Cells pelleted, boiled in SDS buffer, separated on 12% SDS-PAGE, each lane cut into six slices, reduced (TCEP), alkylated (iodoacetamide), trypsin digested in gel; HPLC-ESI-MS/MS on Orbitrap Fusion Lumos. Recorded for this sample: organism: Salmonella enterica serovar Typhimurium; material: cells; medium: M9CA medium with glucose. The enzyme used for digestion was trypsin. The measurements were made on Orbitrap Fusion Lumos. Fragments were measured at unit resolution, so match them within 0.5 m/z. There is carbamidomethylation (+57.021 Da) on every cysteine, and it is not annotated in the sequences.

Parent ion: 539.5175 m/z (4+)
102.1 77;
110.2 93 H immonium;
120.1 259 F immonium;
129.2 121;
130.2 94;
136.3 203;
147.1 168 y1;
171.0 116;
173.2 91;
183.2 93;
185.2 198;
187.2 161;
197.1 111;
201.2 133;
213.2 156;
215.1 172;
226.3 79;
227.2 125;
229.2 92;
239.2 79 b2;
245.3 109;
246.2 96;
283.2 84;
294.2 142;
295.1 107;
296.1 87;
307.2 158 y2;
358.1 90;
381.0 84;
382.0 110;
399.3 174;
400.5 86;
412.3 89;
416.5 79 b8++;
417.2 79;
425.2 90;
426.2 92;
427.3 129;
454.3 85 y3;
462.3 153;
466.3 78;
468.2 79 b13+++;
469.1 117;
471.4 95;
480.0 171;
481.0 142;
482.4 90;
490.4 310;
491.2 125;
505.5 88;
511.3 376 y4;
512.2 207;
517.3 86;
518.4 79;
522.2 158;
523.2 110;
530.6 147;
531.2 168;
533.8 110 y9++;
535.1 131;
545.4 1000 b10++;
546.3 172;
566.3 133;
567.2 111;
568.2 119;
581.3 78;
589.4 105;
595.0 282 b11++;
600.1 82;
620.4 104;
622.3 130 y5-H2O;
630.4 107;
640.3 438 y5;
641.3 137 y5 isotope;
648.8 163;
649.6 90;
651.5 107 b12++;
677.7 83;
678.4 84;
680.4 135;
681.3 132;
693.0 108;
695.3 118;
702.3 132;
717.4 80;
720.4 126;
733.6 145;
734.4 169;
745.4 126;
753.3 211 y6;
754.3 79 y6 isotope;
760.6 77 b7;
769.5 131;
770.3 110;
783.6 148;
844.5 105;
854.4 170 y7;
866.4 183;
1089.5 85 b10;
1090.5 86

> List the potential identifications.
THGLHVDAEEVLTLEGFCK (confidence 99%)

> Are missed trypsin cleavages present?
No missed sites.

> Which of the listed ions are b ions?
b2, b7, b8, b10, b11, b12 and b13.